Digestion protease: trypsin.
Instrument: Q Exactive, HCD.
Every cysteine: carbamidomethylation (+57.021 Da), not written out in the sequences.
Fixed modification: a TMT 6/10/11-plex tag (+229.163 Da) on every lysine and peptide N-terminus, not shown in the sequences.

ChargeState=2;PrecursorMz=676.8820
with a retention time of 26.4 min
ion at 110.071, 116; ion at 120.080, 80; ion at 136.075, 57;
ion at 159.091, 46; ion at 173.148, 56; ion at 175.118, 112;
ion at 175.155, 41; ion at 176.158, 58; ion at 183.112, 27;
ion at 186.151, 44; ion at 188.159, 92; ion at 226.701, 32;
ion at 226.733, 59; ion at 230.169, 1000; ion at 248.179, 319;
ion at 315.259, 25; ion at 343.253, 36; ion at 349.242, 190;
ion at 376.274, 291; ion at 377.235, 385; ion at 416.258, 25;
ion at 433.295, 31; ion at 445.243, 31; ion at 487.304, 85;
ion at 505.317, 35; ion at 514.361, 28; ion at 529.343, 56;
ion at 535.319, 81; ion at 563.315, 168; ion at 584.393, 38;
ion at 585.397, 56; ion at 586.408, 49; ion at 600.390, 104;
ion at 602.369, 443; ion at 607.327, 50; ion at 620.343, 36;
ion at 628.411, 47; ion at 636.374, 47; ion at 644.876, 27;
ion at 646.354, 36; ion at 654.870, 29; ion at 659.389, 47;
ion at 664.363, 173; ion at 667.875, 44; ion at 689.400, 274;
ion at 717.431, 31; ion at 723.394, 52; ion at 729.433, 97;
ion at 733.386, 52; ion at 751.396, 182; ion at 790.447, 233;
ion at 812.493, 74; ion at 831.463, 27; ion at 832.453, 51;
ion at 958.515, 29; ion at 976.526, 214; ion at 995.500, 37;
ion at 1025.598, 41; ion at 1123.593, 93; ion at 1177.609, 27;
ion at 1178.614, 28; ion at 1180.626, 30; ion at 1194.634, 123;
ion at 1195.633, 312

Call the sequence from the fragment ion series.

Precursor (2+) at m/z 676.8820: neutral mass 1351.749 Da.

y ions in order from the C-terminus, measured from water plus a proton (19.018):
y1 376.274: +357.256 = K(+229.16)
y2 505.317: +129.043 = E
y3 602.369: +97.052 = P
y4 689.400: +87.031 = S
y5 790.447: +101.047 = T
y6 976.526: +186.079 = W
Difference between MH+ and the last y ion: 376.23 = F with the terminal +229.16

b ladder, starting at 1.007 for a proton, read from the N-terminus:
b1 377.235: +376.228 = F with the terminal +229.16
b2 563.315: +186.080 = W
b3 664.363: +101.048 = T
b4 751.396: +87.033 = S
From the last b ion to the whole peptide (MH+ - H2O): 583.35 = a stretch that the mass alone does not identify

FWTSPEK, calculated mass 1351.754 Da, is the peptide that was matched.

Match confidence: almost certain
Fragment matches: 376.274 y1; 505.317 y2; 602.369 y3; 689.400 y4; 790.447 y5; 976.526 y6; 377.235 b1; 563.315 b2; 664.363 b3; 751.396 b4; 487.304 y2-H2O; 958.515 y6-H2O; 646.354 b3-H2O; 733.386 b4-H2O; 349.242 a1; 535.319 a2; 636.374 a3; 723.394 a4; 667.875 prec-H2O²⁺; 120.080 imm. F; 159.091 imm. W; 230.169 cleaved tag